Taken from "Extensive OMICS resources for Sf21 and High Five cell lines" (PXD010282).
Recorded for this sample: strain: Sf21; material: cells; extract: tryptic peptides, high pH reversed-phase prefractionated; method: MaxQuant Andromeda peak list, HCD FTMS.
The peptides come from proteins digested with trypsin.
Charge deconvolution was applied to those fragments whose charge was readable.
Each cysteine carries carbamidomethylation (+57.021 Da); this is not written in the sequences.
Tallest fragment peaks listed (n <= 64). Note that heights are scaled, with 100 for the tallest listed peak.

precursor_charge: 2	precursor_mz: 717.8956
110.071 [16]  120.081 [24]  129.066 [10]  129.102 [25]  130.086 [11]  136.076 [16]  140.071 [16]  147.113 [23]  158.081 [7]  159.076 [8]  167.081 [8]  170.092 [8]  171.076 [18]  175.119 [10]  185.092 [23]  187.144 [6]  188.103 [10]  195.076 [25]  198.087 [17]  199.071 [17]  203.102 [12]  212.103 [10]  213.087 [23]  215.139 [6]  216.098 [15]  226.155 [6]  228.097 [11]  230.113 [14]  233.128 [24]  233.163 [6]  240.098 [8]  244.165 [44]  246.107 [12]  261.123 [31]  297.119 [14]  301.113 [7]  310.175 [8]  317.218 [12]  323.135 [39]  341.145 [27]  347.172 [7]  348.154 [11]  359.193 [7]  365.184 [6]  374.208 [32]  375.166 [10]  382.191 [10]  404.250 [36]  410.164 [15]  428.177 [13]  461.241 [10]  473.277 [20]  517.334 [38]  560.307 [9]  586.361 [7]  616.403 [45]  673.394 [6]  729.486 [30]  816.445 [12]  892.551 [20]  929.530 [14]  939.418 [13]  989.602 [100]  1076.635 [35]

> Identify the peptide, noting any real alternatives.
{"ETQSPYIVLSGLK": 0.99}

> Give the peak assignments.
| m/z | ion |
|---|---|
| 129.102 | y1-H2O |
| 130.086 | y1-NH3 |
| 136.076 | immonium Y |
| 147.113 | y1 |
| 203.102 | a2 |
| 213.087 | b2-H2O |
| 317.218 | y3 |
| 341.145 | b3-H2O |
| 348.154 | internal SPY |
| 374.208 | internal PYI |
| 404.250 | y4 |
| 428.177 | b4-H2O |
| 461.241 | internal SPYI |
| 473.277 | internal PYIV |
| 517.334 | y5 |
| 586.361 | internal PYIVL |
| 616.403 | y6 |
| 673.394 | internal PYIVLS |
| 729.486 | y7 |
| 892.551 | y8 |
| 989.602 | y9 |
| 1076.635 | y10 |